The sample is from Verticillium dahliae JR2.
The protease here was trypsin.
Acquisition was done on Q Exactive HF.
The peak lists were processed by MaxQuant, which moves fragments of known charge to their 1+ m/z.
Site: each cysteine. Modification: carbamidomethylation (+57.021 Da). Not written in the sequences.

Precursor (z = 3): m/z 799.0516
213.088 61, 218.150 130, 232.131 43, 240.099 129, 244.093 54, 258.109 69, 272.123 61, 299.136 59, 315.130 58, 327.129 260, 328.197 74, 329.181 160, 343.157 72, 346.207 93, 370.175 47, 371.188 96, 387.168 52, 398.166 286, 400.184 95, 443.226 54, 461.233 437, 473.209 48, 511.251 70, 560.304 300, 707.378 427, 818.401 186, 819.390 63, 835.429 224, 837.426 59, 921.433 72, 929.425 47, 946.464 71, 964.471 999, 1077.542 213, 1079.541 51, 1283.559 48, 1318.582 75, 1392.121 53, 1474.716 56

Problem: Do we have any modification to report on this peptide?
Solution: Yes, it has deamidation on N3.

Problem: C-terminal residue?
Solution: K, that is, lysine.

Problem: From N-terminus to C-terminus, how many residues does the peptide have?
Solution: It has 23 residues.

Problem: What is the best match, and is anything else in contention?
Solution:
* GAN[Deamidated]GVAYSSLPDNAIEQFVDQAK - probable, 95%

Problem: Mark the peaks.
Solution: 213.09 [PD internal] | 218.15 [y2] | 240.10 [EQ-H2O internal] | 244.09 [b3] | 258.11 [EQ internal] | 272.12 [N[Deamidated]GV internal] | 315.13 [DQA internal] | 327.13 [PDN internal] | 328.20 [y3-H2O] | 329.18 [y3-NH3] | 346.21 [y3] | 398.17 [PDNA internal] | 400.18 [b5] | 443.23 [y4-H2O] | 461.23 [y4] | 511.25 [PDNAI internal] | 560.30 [y5] | 707.38 [y6] | 818.40 [y7-NH3] | 835.43 [y7] | 921.43 [b10] | 946.46 [y8-H2O] | 964.47 [y8] | 1077.54 [y9] | 1318.58 [b14] | 1474.72 [y13]

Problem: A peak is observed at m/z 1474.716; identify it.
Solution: m/z 1474.716 is assigned as y13, that is, the last 13 residues (PDNAIEQFVDQAK), charge 1+.

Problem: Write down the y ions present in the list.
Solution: y2, y3, y4, y5, y6, y7, y8, y9 and y13.

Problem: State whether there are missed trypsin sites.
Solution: No missed sites.

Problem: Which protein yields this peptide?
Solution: Pyruvate carboxylase (BJF96_g10125, A0AA45AGV3), residues 656 to 678 (shared; other genes: 1).